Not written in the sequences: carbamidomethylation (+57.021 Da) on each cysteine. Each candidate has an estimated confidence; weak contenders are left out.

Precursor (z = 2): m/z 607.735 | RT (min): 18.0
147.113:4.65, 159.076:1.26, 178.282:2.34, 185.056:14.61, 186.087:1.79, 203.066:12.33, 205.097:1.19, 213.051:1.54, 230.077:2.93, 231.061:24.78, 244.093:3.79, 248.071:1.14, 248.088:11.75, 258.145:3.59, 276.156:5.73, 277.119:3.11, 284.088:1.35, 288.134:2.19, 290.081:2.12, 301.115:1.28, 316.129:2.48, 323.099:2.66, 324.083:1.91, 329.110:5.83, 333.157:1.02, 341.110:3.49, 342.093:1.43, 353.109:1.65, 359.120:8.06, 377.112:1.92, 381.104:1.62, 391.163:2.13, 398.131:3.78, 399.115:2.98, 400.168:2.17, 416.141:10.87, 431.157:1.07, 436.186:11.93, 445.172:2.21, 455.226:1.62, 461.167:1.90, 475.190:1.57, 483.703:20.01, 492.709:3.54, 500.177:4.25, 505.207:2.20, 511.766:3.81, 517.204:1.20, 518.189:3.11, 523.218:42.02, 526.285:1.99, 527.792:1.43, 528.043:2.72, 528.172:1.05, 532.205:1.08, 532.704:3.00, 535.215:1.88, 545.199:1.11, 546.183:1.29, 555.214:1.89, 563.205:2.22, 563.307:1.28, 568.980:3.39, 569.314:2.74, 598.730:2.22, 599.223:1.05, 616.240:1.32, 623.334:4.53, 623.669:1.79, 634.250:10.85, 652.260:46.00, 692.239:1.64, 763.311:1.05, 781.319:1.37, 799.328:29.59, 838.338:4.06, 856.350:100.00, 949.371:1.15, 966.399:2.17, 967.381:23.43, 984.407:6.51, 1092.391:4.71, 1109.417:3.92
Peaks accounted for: y1 = 147.113 | internal QG = 186.087 | a2 = 203.066 | internal GF = 205.097 | b2-18 = 213.051 | b2 = 231.061 | internal DQ = 244.093 | internal SC = 248.071 | y2-18 = 258.145 | y2 = 276.156 | internal FE = 277.119 | internal CE = 290.081 | internal DQG = 301.115 | internal QGF = 333.157 | b3-18 = 341.110 | b3-17 = 342.093 | b3 = 359.120 | internal ESC = 377.112 | y6-18^2 = 391.163 | b4-18 = 398.131 | b4-17 = 399.115 | y6^2 = 400.168 | b4 = 416.141 | y3 = 436.186 | y8-18^2 = 483.703 | y8^2 = 492.709 | y4-18 = 505.207 | y4 = 523.218 | a5 = 535.215 | b5-18 = 545.199 | b5-17 = 546.183 | b5 = 563.205 | precursor-18^2 = 598.730 | precursor-17^2 = 599.223 | y5-18 = 634.250 | y5 = 652.260 | y6-18 = 781.319 | y6 = 799.328 | y7-18 = 838.338 | y7 = 856.350 | y8-18 = 966.399 | y8-17 = 967.381 | y8 = 984.407
Leading candidate: DDQGFESCEK
Confidence in the match: 99%
Modified residues: only the fixed ones | Elemental formula: C48H71N13O22S | Monoisotopic mass: 1213.4557 Da | Explained intensity: 79% | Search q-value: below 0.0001 | Protein match: Little elongation complex subunit 2 (ICE2, Q659A1) | Location: 485-494 | Observed mass: 1213.455 Da | Residues whose order the peaks leave open: none

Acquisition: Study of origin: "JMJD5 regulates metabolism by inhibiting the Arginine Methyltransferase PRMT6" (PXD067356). The study's record names Homo sapiens and Mus musculus. The sample: genotype: JMJD5 catalytically dead mutant. The protease used was trypsin. Mass spectrometer: Orbitrap Fusion Lumos. Fragmentation method: HCD.